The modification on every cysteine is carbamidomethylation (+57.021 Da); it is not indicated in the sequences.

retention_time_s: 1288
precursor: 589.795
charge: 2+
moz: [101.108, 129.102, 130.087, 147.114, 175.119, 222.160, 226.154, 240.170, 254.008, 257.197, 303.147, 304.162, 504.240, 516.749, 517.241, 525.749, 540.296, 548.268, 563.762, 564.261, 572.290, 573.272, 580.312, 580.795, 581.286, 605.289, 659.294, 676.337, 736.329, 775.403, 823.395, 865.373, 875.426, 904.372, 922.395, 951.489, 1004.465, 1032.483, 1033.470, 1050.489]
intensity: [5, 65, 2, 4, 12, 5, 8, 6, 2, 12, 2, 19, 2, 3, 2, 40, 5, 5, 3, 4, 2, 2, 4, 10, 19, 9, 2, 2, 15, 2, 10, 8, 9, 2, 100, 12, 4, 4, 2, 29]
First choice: KKGEMTAEER (confidence 0.99)
Modifications: none
Chemical formula: C47H83N15O18S
Theoretical neutral mass: 1177.5761 Da
Matched intensity: 70%
Bond coverage: 8 of 9
Protein match: Probable ATP-dependent RNA helicase DDX27 (DDX27, Q96GQ7)
Annotation: {"y1+": 175.119, "y2+": 304.162, "y4+": 504.240, "y5+": 605.289, "y5++": 303.147, "y6+": 736.329, "y7+": 865.373, "y8+": 922.395, "y9+": 1050.489, "y9++": 525.749, "b2+": 257.197, "b8+": 875.426, "b9+": 1004.465, "y8-H2O+": 904.372, "y9-H2O+": 1032.483, "y9-NH3+": 1033.470, "y9-H2O++": 516.749, "y9-NH3++": 517.241, "b2-NH3+": 240.170, "a1+": 101.108, "prec-H2O++": 580.795, "prec-NH3++": 581.286}

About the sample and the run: The sample was prepared from Homo sapiens. MS2 fragmentation method: HCD.